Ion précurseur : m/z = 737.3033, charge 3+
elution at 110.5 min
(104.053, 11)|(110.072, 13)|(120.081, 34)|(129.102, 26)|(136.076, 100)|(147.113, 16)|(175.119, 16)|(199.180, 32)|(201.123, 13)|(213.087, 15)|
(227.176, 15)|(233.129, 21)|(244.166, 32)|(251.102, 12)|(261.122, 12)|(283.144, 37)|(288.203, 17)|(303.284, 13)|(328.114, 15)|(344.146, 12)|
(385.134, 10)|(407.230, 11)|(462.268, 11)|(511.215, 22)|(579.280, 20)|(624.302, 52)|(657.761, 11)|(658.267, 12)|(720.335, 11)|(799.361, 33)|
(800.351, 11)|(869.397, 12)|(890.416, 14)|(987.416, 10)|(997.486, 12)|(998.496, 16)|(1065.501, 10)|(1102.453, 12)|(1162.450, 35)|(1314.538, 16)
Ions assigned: y1 +K at 147.113, y2 +P at 244.166, y3 +Y at 407.230, y5 +GD at 579.280, y7 +GY at 799.361, y9 +GM at 987.416, y10 +D at 1102.453, y12 +PD at 1314.538, y12^2 at 657.761, b3 +VED at 344.146, y1-H2O at 129.102, a2 at 201.123, internal-PDD at 328.114, internal-PDDG at 385.134, immonium M at 104.053, immonium Y at 136.076, y12^2 iso1 at 658.267
Potential peptides: {"VEDYEPYPDDGMGYGDYPK": 0.99}
Chemical formula: C99H132N20O36S
Precursor mass error: +2.1 ppm
Matched intensity: 45%
Source protein: NADH dehydrogenase [ubiquinone] 1 beta subcomplex subunit 8, mitochondrial (NDUFB8, O95169)
Location: 59-77
Order not fixed by the main ion series: V1-D3, Y4-Y7, P8-D9, G11-M12, G13-Y14, G15-D16

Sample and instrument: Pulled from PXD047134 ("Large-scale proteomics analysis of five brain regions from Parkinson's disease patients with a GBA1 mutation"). organism=Homo sapiens. Experimental condition: material: brain tissue; clinical group: idiopathic Parkinson's disease. Enzyme used for proteolysis: trypsin. Setup: Q Exactive HF, HCD.